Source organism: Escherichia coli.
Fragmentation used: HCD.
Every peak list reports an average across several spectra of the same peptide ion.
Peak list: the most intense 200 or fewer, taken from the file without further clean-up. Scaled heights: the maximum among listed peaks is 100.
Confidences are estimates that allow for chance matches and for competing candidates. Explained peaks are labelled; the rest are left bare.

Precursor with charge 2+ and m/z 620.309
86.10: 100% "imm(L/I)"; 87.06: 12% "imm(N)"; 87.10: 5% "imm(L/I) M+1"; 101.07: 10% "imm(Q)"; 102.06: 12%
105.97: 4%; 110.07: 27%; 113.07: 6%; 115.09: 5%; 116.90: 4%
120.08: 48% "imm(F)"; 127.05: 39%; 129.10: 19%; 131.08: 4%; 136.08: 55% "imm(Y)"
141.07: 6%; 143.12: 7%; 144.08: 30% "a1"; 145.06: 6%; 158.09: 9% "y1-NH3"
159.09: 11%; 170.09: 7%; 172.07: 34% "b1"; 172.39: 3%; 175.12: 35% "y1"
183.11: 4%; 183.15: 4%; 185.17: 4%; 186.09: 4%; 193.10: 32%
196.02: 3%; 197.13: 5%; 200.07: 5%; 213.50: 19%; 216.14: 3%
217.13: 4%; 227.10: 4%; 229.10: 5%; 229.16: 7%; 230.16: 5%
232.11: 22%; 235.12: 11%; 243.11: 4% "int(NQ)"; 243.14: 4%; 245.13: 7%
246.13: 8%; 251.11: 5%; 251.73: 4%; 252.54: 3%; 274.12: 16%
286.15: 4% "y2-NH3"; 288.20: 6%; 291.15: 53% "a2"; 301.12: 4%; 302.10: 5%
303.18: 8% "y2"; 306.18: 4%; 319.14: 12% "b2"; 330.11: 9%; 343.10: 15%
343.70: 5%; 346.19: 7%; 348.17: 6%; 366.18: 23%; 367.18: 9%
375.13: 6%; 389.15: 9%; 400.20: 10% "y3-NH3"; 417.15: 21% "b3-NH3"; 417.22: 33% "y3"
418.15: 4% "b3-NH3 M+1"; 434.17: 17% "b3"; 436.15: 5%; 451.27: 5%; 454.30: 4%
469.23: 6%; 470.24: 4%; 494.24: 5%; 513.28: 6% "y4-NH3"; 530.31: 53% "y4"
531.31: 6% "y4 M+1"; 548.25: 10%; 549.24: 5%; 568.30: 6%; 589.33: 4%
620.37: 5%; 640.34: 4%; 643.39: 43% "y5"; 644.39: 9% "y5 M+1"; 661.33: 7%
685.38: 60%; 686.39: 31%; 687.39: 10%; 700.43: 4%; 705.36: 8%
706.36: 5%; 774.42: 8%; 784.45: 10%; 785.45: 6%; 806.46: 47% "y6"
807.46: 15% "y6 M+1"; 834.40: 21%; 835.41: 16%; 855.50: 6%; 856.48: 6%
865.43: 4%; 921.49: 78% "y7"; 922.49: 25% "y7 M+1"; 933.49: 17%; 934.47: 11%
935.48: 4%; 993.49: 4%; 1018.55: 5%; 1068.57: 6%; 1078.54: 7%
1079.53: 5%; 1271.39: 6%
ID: [+57.0215]-NFDYLLNQR
Confidence: high, 99%
Modifications: carbamidomethylation on the N-terminus
Molecular formula: C55H82N16O17
Share of listed intensity explained: 50%
Cleavages seen: 8 of 8
Protein: Aromatic-amino-acid aminotransferase (tyrB, P04693)
Taxon: Escherichia coli
Residues the ladder does not order: none